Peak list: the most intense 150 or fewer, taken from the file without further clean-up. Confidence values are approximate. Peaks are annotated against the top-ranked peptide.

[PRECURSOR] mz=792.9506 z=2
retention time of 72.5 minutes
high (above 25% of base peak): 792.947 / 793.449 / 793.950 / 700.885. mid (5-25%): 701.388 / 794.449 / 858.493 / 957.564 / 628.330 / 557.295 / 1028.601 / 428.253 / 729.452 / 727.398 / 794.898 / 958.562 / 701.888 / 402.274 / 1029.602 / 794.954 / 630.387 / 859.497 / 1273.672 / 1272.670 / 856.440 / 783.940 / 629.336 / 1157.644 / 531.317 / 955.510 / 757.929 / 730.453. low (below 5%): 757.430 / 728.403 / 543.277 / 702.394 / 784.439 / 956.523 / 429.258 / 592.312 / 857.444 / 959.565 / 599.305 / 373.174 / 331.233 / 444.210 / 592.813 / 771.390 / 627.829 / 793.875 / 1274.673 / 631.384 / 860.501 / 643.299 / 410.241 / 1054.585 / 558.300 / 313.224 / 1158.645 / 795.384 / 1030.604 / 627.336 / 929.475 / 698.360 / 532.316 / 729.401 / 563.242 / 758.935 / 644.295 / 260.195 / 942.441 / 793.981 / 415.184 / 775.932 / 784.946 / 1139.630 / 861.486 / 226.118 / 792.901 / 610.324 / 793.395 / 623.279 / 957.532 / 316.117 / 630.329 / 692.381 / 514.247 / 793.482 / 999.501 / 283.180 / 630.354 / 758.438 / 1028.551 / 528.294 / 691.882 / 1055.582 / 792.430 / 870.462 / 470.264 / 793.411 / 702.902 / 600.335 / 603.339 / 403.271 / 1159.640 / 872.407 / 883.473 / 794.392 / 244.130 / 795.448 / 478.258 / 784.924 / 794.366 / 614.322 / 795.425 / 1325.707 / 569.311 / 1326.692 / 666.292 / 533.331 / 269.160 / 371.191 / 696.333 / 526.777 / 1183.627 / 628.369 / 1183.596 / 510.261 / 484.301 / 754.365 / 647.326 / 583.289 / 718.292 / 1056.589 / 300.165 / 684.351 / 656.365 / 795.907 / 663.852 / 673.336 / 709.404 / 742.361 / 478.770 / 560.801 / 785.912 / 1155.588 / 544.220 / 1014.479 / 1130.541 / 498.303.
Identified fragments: 260.195: y2; 331.233: y3; 402.274: y4; 531.317: y5; 630.387: y6; 729.452: y7; 858.493: y8; 957.564: y9; 1028.601: y10; 1157.644: y11; 1272.670: y12; 700.885: y13 2+; 757.430: y14 2+; 313.224: b3; 428.253: b4; 557.295: b5; 628.330: b6; 727.398: b7; 856.440: b8; 955.510: b9; 478.258: b9 2+; 1054.585: b10; 1183.627: b11; 592.312: b11 2+; 627.829: b12 2+; 1325.707: b13; 1139.630: y11-H2O; 691.882: y13-H2O 2+; 692.381: y13-NH3 2+; 410.241: b4-H2O; 610.324: b6-H2O; 600.335: a6; 783.940: parent-H2O 2+; 792.947: parent 2+; 244.130: int. KD; 316.117: int. DEA; 371.191: int. VEAA; 373.174: int. KDE; 415.184: int. DEAV; 444.210: int. KDEA; 429.258: b4 iso1; 532.316: y5 iso1; 558.300: b5 iso1; 592.813: b11 2+ iso1; 629.336: b6 iso1; 701.388: y13 2+ iso1; 701.888: y13 2+ iso2; 702.394: y13 2+ iso3; 728.403: b7 iso1; 729.401: b7 iso2; 730.453: y7 iso1; 757.929: y14 2+ iso1; 784.439: parent-H2O 2+ iso1; 784.946: parent-H2O 2+ iso2; 793.449: parent 2+ iso1; 793.950: parent 2+ iso2; 857.444: b8 iso1; 859.497: y8 iso1; 860.501: y8 iso2; 958.562: y9 iso1; 959.565: y9 iso2; 1029.602: y10 iso1; 1030.604: y10 iso2; 1055.582: b10 iso1; 1056.589: b10 iso2; 1158.645: y11 iso1; 1159.640: y11 iso2; 1273.672: y12 iso1; 1274.673: y12 iso2
Peptide call: ALKDEAVEVVEAAIK, very strong
Theoretical neutral mass: 1583.8770 Da
Mass error: +6.1 ppm
Matched intensity: 80%
Bond coverage: 13 of 14
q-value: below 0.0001
Measured neutral mass: 1583.887 Da
Stretches of unproven order: I14-K15

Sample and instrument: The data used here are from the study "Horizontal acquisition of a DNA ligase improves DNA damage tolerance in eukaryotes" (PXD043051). This one is from Adineta vaga. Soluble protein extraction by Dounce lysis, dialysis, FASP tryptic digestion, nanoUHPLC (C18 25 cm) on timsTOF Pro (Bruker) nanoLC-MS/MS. Sample details: material: whole animal soluble protein extract. Proteins were subjected to digestion with trypsin. Spectra from timsTOF Pro.